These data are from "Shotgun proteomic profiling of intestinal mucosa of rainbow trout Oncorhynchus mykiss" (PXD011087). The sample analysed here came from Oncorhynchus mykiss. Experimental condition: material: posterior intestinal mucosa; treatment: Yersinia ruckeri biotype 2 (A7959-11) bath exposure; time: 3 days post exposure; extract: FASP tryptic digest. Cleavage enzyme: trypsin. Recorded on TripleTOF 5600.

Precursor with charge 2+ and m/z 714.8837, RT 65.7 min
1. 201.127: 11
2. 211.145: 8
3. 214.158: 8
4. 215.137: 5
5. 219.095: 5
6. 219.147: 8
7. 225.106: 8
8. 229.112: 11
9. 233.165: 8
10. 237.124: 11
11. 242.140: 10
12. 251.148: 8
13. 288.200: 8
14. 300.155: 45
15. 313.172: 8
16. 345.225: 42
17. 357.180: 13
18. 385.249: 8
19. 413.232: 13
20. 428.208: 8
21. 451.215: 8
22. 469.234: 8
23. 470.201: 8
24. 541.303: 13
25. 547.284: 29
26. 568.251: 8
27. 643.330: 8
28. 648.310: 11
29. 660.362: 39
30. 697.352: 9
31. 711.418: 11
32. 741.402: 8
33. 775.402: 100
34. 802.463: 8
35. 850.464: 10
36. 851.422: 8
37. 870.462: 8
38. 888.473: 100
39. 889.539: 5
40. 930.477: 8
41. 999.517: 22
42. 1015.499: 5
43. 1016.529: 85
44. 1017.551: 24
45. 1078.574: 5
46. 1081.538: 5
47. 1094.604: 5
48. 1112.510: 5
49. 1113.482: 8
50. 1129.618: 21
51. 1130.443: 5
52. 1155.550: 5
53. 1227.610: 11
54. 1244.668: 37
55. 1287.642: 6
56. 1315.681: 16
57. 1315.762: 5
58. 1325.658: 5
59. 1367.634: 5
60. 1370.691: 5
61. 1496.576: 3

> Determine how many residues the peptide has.
The peptide is 13 residues long.

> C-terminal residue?
The residue is arginine (R).

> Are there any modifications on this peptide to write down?
The answer is no.

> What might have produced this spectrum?
  IADLQLDLSDGLR [99%]

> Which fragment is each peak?
  288.200 y2
  300.155 b3
  345.225 y3
  413.232 b4
  541.303 b5
  547.284 y5
  643.330 y6-17
  660.362 y6
  775.402 y7
  870.462 y8-18
  888.473 y8
  999.517 y9-17
  1016.529 y9
  1129.618 y10
  1227.610 y11-17
  1244.668 y11
  1315.681 y12

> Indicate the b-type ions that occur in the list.
b3, b4 and b5.

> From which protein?
Filamin B, like (A0A8C7NL54), residues 37 to 49; number of other genes with the same peptide: 10.

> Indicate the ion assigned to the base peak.
What appears at m/z 888.473 is y8, namely the last 8 residues (LDLSDGLR), charge 1+.